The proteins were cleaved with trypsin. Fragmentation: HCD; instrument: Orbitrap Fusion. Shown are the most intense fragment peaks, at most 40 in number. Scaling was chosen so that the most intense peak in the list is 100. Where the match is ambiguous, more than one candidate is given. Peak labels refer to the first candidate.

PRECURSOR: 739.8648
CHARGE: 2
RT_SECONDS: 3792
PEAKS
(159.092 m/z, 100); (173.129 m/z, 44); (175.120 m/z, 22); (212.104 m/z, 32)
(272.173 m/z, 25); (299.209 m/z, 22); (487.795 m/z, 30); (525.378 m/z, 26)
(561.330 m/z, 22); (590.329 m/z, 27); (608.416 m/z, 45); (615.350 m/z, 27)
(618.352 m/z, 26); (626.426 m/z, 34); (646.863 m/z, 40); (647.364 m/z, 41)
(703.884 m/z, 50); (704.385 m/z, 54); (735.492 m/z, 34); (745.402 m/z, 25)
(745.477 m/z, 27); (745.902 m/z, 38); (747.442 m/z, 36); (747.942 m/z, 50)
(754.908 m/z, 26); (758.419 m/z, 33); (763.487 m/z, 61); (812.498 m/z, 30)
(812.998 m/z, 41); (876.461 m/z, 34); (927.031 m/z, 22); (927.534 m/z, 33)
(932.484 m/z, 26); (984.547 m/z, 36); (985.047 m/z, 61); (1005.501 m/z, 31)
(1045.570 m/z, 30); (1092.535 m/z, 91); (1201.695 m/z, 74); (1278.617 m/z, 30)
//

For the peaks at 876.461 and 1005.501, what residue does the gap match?
The spacing comes out at 129.040. That corresponds to glutamate (E), residue mass 129.043.

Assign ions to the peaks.
175.120 is y(1), 272.173 is y(2), 615.350 is y(5), 876.461 is y(7), 1005.501 is y(8), 1092.535 is y(9), 1278.617 is y(10), 173.129 is a(2), 159.092 is Imm-W

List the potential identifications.
SLWSENFTELPR
Match confidence: 99%